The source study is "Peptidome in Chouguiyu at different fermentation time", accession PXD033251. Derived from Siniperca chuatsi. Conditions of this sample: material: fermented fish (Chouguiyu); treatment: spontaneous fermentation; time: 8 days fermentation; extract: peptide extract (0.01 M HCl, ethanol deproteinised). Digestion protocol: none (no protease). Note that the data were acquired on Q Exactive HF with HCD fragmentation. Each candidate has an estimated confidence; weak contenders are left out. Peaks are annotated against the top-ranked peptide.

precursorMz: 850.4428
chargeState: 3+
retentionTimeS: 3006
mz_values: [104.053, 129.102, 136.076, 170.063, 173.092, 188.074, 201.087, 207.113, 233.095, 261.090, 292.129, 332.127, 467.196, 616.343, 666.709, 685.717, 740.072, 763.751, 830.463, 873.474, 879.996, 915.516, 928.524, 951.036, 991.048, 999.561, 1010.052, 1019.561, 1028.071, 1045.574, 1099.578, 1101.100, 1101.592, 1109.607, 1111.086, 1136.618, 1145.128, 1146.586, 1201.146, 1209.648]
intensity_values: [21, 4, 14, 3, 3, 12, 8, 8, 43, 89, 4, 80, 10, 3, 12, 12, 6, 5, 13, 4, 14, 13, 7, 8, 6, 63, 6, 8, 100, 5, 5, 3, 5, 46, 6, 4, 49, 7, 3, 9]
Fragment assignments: y5+ (616.34); y7+ (873.47); y9+ (1099.58); y13++ (830.46); y14++ (880.00); y15++ (915.52); y16++ (951.04); y17++ (999.56); y18++ (1028.07); y19++ (1109.61); y19+++ (740.07); y20++ (1145.13); y20+++ (763.75); y21++ (1209.65); b2+ (261.09); b3+ (332.13); y2-NH3+ (201.09); y17-NH3++ (991.05); y18-NH3++ (1019.56); y19-NH3++ (1101.10); y20-NH3++ (1136.62); a2+ (233.10); AYG internal (292.13); imm. M (104.05); imm. Y (136.08); y19-NH3++ iso1 (1101.59)
Match: MEAYGPAAVYLRKPEKERIEAQ
Confidence in the match: 99%
Mods: none
Elemental formula: C113H181N31O34S
Calculated mass: 2548.3108 Da
Explained intensity: 86%
Bonds covered: 12 of 21
Observed mass: 2548.307 Da